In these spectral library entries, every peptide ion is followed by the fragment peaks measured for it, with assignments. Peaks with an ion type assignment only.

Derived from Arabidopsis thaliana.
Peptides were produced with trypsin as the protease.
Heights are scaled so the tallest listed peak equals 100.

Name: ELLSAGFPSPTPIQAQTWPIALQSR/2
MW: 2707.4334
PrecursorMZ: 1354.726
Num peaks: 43
175.118 2 y1
185.091 1 int. PS
215.138 2 a2
216.097 1 int. QS
243.132 3 b2
262.150 3 y2
338.206 1 b3-H2O
339.201 3 int. PIQ
356.218 1 b3
383.191 5 int. PSPT
390.208 8 y3
425.238 2 b4-H2O
496.274 2 b5-H2O
503.292 6 y4
538.295 1 int. PIQAQ
553.296 5 b6-H2O
571.310 3 b6
574.327 11 y5
593.328 2 int. PSPTPI
687.409 1 y6
690.382 3 a7
700.364 4 b7-H2O
718.374 6 b7
784.464 45 y7
804.942 5 y14++
903.991 10 y16++
970.544 12 y8
996.034 36 y18++
1069.566 9 y19++
1071.589 11 y9
1098.083 6 y20++
1100.559 2 b11
1181.627 1 y10-H2O
1199.651 9 y10
1270.686 13 y11
1398.744 12 y12
1608.876 39 y14
1709.921 3 y15
1806.976 32 y16
1924.984 2 b18
1991.060 100 y18
2138.124 4 y19
2195.148 8 y20
Confidence in the match: secure, 99%

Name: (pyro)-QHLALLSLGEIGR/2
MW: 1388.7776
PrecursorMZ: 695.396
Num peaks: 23
175.118 5 y1
185.126 1 int. LA
221.101 26 a2
232.139 5 y2
249.094 75 b2
300.151 2 int. LGE
334.186 5 a3
345.219 9 y3
362.179 67 b3
405.221 8 a4
433.215 100 b4
474.264 2 y4
514.260 2 y5-NH3
518.302 7 a5
531.285 24 y5
546.299 38 b5
644.367 19 y6
659.383 9 b6
731.399 77 y7
844.481 92 y8
957.566 55 y9
1028.599 64 y10
1141.687 27 y11
Confidence in the match: secure, 99%

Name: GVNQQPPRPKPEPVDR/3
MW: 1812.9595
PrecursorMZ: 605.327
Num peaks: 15
157.096 4 b2
158.090 1 y1-NH3
175.118 23 y1
243.108 11 int. NQ
371.167 4 int. NQQ
399.196 2 b4
486.266 15 y4
527.253 3 b5
595.832 6 y10++
644.359 100 y11++
699.875 9 y12-NH3++
708.390 6 y12++
712.356 12 y6
772.422 13 y13++
829.438 50 y14++
Confidence in the match: secure, 99%

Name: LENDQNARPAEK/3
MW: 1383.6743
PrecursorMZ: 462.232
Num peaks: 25
147.112 21 y1
173.091 5 int. AE-CO
201.086 9 int. AE
215.139 49 a2
230.077 5 int. ND
243.132 19 b2
258.144 4 y2-H2O
276.154 5 y2
298.140 3 int. PAE
393.217 4 y7++
444.247 22 y4
448.240 4 y8-H2O++
448.730 16 y8-NH3++
457.245 26 y8++
514.757 21 y9++
563.266 25 y10-NH3++
571.780 100 y10++
600.344 9 y5
627.292 48 y11-H2O++
636.301 87 y11++
671.382 17 y6
768.399 10 y7-NH3
785.427 32 y7
913.479 13 y8
1028.497 6 y9
Confidence in the match: secure, 99%